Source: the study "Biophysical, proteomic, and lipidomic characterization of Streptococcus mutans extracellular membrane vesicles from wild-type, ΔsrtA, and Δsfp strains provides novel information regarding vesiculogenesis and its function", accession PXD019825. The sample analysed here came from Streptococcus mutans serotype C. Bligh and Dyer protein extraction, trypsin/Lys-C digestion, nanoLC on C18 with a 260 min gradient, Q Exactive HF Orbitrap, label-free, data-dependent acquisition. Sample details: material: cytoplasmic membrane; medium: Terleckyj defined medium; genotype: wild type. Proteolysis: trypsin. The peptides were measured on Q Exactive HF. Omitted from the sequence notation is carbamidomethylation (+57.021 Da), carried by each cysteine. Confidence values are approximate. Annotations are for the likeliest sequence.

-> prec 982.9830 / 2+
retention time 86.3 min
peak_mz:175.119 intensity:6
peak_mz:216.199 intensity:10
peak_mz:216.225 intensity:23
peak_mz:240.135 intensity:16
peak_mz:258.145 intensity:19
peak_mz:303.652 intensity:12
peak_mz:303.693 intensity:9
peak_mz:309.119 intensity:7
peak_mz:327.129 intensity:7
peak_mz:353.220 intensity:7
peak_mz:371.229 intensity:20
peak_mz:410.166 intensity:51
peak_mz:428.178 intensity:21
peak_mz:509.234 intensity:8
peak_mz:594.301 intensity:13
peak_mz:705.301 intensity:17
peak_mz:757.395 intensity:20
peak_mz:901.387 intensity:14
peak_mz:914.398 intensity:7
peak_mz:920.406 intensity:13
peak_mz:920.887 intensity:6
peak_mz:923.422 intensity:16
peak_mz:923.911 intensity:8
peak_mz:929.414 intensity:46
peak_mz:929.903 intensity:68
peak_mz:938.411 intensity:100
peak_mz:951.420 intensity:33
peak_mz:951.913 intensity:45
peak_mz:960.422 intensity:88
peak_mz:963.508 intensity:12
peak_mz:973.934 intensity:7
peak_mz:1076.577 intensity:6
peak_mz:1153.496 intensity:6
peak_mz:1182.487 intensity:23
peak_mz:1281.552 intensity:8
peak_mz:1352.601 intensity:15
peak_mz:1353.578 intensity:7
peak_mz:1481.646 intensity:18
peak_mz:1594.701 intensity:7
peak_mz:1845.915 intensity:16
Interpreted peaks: y10 at 1182.487; y11 at 1281.552; y12 at 1352.601; y13 at 1481.646; b2 at 258.145; b3 at 371.229; b2-H2O at 240.135; b3-H2O at 353.220
Proposed peptides:
1. EKLIEAVAETDEDLMMK	good
Modified residues: none
Calculated monoisotopic mass: 1963.9482 Da
Explained intensity: 15%
Cleavages seen: 6 of 16
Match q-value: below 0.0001
Precursor neutral mass: 1963.951 Da
Stretches of unproven order: E1-K2, A8-K17